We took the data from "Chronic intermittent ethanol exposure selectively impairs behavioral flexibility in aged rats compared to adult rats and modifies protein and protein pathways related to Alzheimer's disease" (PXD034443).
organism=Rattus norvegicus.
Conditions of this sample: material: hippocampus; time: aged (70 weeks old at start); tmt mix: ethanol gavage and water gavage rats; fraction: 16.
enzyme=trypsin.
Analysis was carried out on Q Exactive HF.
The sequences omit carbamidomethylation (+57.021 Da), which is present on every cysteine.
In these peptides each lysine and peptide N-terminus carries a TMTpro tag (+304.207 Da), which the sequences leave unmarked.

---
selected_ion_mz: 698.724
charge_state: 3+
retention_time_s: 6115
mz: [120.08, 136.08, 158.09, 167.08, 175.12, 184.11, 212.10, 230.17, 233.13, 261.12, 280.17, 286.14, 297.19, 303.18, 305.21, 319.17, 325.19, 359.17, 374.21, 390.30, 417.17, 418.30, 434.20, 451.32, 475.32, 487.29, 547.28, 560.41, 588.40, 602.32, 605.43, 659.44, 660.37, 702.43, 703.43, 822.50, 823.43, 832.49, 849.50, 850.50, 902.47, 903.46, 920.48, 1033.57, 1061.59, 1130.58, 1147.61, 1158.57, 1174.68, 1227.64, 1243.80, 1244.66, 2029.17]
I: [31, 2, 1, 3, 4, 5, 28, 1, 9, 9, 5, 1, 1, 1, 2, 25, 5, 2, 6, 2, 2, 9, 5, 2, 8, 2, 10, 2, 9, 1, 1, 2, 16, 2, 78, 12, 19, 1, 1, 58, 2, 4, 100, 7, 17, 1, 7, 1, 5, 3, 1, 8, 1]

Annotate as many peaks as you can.
y1 +R 175.12, y3 +GS 319.17, y4 +D 434.20, y5 +I 547.28, y6 +L 660.37, y7 +Y 823.43, y8 +P 920.48, y9 +L 1033.57, y10 +N 1147.61, y11 +P 1244.66, b1 +L 418.30, b2 +G 475.32, b3 +L 588.40, b4 +D 703.43, b5 +F 850.50, b7 +PN 1061.59, b8 +L 1174.68, y1-NH3 158.09, y4-NH3 417.17, y8-H2O 902.47, y8-NH3 903.46, y10-NH3 1130.58, y11-NH3 1227.64, b5-H2O 832.49, a1 390.30, a3 560.41, a5 822.50, int(PN-CO) 184.11, int(PN) 212.10, int(PY-CO) 233.13, int(PY) 261.12, int(GLD) 286.14, int(PNL) 325.19, int(FPN) 359.17, int(LPY) 374.21, int(LPYL) 487.29, int(PYLID) 602.32, imm F 120.08, imm Y 136.08, whole tag 305.21

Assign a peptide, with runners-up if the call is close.
1) LGLDFPNLPYLIDGSR [almost certain]

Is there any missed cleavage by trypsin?
None present.

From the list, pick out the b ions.
b1, b2, b3, b4, b5, b7 and b8.